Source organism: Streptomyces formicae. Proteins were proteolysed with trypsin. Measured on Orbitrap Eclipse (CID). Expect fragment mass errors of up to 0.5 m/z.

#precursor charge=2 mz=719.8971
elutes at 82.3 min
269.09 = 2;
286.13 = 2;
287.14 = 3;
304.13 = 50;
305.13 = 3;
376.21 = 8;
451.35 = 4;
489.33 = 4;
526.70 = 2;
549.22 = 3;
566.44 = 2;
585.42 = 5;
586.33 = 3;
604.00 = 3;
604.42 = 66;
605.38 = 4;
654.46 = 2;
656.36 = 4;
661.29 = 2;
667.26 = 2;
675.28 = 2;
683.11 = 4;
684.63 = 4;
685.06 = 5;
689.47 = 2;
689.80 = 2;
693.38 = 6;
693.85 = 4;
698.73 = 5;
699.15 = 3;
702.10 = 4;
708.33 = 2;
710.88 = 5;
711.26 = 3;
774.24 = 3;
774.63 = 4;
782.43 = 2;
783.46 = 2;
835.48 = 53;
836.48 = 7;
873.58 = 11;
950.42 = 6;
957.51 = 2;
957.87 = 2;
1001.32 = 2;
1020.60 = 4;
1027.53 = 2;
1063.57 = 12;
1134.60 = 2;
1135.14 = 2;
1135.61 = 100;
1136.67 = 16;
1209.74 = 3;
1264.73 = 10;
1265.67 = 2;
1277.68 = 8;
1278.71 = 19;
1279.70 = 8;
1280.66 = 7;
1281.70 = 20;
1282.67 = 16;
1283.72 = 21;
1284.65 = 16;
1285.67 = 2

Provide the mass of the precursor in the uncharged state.
It comes to 1437.780 Da, via (m/z − 1.00728) × 2.

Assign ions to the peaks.
304.13 y2 +ER | 835.48 y7 | 950.42 y8 +D | 1063.57 y9 +L | 376.21 b1 +[TMTpro]-A | 489.33 b2 +L | 604.42 b3 +D | 774.63 b5 +IG | 873.58 b6 +V | 1020.60 b7 +F | 1135.61 b8 +D | 1264.73 b9 +E | 287.14 y2-NH3 | 549.22 y4-NH3 | 689.47 a4 | 710.88 precursor-H2O++ | 605.38 b3 isotope | 836.48 y7 isotope | 1136.67 b8 isotope | 1265.67 b9 isotope

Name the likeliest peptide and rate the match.
[TMTpro]-ALDIGVFDER (99%)

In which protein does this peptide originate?
Putative secreted protein (KY5_3505, A0A291QAL8), residues 115 to 124.

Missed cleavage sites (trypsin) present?
The peptide contains none.

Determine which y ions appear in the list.
y2, y7, y8 and y9.